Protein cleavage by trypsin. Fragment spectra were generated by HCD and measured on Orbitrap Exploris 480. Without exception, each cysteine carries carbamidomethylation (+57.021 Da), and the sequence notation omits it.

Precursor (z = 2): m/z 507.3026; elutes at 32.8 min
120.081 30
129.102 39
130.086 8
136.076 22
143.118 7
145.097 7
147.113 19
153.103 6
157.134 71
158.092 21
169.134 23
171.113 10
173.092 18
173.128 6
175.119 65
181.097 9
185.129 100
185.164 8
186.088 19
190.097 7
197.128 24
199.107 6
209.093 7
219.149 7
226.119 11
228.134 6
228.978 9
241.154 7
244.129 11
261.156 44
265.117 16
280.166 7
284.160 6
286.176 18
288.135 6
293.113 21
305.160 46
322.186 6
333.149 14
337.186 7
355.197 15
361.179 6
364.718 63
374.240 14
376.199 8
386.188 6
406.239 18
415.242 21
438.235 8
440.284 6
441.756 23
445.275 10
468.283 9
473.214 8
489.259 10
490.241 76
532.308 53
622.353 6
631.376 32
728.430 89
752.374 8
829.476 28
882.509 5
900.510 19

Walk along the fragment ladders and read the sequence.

The precursor's neutral mass is 1012.591 Da, given m/z 507.3026 and charge 2+.

y series, read from the C-terminus, beginning at water plus a proton (19.018):
y1 147.113: +128.095 = K
y2 261.156: +114.043 = N
y3 374.240: +113.084 = L/I
y4 445.275: +71.035 = A
y5 532.308: +87.033 = S
y6 631.376: +99.068 = V
y7 728.430: +97.054 = P
y8 829.476: +101.046 = T
y9 900.510: +71.034 = A
Mass difference, last y ion to MH+: 113.09 = L/I

b-ion series, N-terminus onward, starting at 1.007 (a proton):
b2 185.129: +184.122 = a mass that would fit A + L/I
b3 286.176: +101.047 = T

Assigned peptide IATPVSALNK, theoretical mass 1012.592 Da. Telling L from I takes more than these masses.

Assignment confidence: 0.99
Peak annotations: 147.113 y1; 261.156 y2; 374.240 y3; 445.275 y4; 532.308 y5; 631.376 y6; 728.430 y7; 364.718 y7^2+; 829.476 y8; 415.242 y8^2+; 900.510 y9; 185.129 b2; 286.176 b3; 129.102 y1-H2O; 130.086 y1-NH3; 244.129 y2-NH3; 406.239 y8-H2O^2+; 882.509 y9-H2O; 441.756 y9-H2O^2+; 622.353 b7-H2O; 157.134 a2; 145.097 AT-CO internal; 169.134 PV-CO internal; 171.113 TP-CO internal; 173.092 AT internal; 181.097 TP-H2O internal; 197.128 PV internal; 199.107 TP internal; 228.134 LN internal; 284.160 PVS internal; 355.197 PVSA internal; 468.283 PVSAL internal